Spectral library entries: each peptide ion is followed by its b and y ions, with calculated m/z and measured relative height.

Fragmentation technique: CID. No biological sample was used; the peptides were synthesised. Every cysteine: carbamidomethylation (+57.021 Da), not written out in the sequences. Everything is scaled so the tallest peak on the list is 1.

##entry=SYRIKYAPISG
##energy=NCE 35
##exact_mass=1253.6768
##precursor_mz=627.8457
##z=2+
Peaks
1) 276.155 | 0.020 "y3"
2) 368.205 | 0.010 "y7^2"
3) 373.208 | 0.290 "y4"
4) 406.227 | 0.010 "b6^2"
5) 407.204 | 0.100 "b3"
6) 424.747 | 0.020 "y8^2"
7) 441.745 | 0.040 "b7^2"
8) 444.245 | 0.120 "y5"
9) 490.272 | 0.130 "b8^2"
10) 502.798 | 0.040 "y9^2"
11) 520.288 | 0.090 "b4"
12) 546.814 | 1.000 "b9^2"
13) 584.330 | 0.070 "y10^2"
14) 590.330 | 0.410 "b10^2"
15) 607.309 | 0.040 "y6"
16) 648.383 | 0.210 "b5"
17) 735.404 | 0.050 "y7"
18) 811.446 | 0.180 "b6"
19) 848.488 | 0.060 "y8"
20) 882.483 | 0.810 "b7"
21) 1092.620 | 0.030 "b9"
$$$$

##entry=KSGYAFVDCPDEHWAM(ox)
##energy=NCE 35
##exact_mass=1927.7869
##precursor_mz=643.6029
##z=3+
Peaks
1) 237.090 | 0.020 "y2"
2) 377.200 | 0.010 "b7^2"
3) 423.170 | 0.020 "y3"
4) 434.714 | 0.030 "b8^2"
5) 436.219 | 0.020 "b4"
6) 451.179 | 0.190 "y7^2"
7) 507.256 | 0.030 "b5"
8) 514.729 | 0.100 "b9^2"
9) 531.194 | 0.170 "y8^2"
10) 560.229 | 0.060 "y4"
11) 563.255 | 0.020 "b10^2"
12) 588.708 | 0.120 "y9^2"
13) 620.769 | 0.020 "b11^2"
14) 654.325 | 0.080 "b6"
15) 685.290 | 0.010 "b12^2"
16) 689.271 | 0.030 "y5"
17) 711.776 | 0.020 "y11^2"
18) 747.295 | 0.030 "y12^2"
19) 753.393 | 0.110 "b7"
20) 804.298 | 0.030 "y6"
21) 846.859 | 0.160 "b14^2"
22) 868.420 | 0.100 "b8"
23) 882.378 | 1.000 "b15^2"
24) 900.853 | 0.130 "y15^2"
25) 901.351 | 0.530 "y7"
26) 1028.451 | 0.100 "b9"
27) 1061.381 | 0.020 "y8"
28) 1176.408 | 0.010 "y9"
$$$$

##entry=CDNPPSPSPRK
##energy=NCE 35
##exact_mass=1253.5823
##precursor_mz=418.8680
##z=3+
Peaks
1) 276.065 | 0.240 "b2"
2) 384.722 | 0.180 "y7^2"
3) 390.108 | 0.190 "b3"
4) 400.267 | 0.150 "y3"
5) 433.248 | 1.000 "y8^2"
6) 487.299 | 0.200 "y4"
7) 490.270 | 0.860 "y9^2"
8) 547.783 | 0.140 "y10^2"
9) 554.746 | 0.030 "b10^2"
10) 584.352 | 0.380 "y5"
11) 671.383 | 0.120 "y6"
12) 768.436 | 0.030 "y7"
$$$$

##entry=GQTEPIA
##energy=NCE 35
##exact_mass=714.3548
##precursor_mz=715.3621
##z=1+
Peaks
1) 287.135 | 0.010 "b3"
2) 300.192 | 1.000 "y3"
3) 416.178 | 0.230 "b4"
4) 429.234 | 0.060 "y4"
5) 513.230 | 0.040 "b5"
6) 530.282 | 0.120 "y5"
7) 626.314 | 0.810 "b6"
$$$$

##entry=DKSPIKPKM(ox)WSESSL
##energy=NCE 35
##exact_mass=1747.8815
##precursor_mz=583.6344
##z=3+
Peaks
1) 219.134 | 0.050 "y2"
2) 244.129 | 0.090 "b2"
3) 306.166 | 0.020 "y3"
4) 331.161 | 0.060 "b3"
5) 492.229 | 0.020 "y8^2"
6) 522.241 | 0.080 "y5"
7) 540.755 | 0.060 "y9^2"
8) 541.298 | 0.080 "b5"
9) 604.803 | 0.040 "y10^2"
10) 614.331 | 0.020 "b10^2"
11) 657.847 | 0.040 "b11^2"
12) 661.345 | 0.020 "y11^2"
13) 669.393 | 0.050 "b6"
14) 708.320 | 0.030 "y6"
15) 709.871 | 0.260 "y12^2"
16) 722.369 | 0.120 "b12^2"
17) 753.387 | 1.000 "y13^2"
18) 766.446 | 0.190 "b7"
19) 809.401 | 0.760 "b14^2"
20) 1080.503 | 0.030 "y9"
$$$$

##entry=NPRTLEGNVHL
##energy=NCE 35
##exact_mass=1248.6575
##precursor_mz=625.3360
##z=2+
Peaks
1) 269.161 | 0.290 "y2"
2) 270.150 | 0.060 "y5^2"
3) 368.204 | 0.060 "b3"
4) 384.704 | 0.020 "b7^2"
5) 441.725 | 0.050 "b8^2"
6) 441.738 | 0.020 "y8^2"
7) 469.252 | 0.040 "b4"
8) 482.272 | 0.070 "y4"
9) 491.259 | 0.090 "b9^2"
10) 519.788 | 0.040 "y9^2"
11) 539.294 | 0.180 "y5"
12) 559.789 | 1.000 "b10^2"
13) 582.336 | 0.120 "b5"
14) 668.336 | 0.030 "y6"
15) 711.378 | 0.200 "b6"
16) 768.400 | 0.020 "b7"
17) 781.420 | 0.010 "y7"
18) 882.468 | 0.140 "y8"
19) 981.511 | 0.740 "b9"
$$$$

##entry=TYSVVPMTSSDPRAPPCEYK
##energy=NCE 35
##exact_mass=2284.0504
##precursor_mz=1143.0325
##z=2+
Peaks
1) 451.219 | 0.010 "b4"
2) 550.287 | 0.010 "b5"
3) 703.822 | 0.020 "y12^2"
4) 793.355 | 0.020 "y6"
5) 868.393 | 0.150 "y15^2"
6) 879.428 | 0.010 "b8"
7) 917.927 | 0.020 "y16^2"
8) 966.460 | 0.030 "b9"
9) 967.461 | 0.010 "y17^2"
10) 1010.977 | 0.030 "y18^2"
11) 1069.980 | 0.020 "b19^2"
12) 1117.546 | 1.000 "y9"
13) 1168.519 | 0.120 "b11"
14) 1232.573 | 0.010 "y10"
15) 1492.710 | 0.010 "b14"
16) 1507.685 | 0.010 "y13"
17) 1735.778 | 0.180 "y15"
18) 1975.889 | 0.010 "b18"
$$$$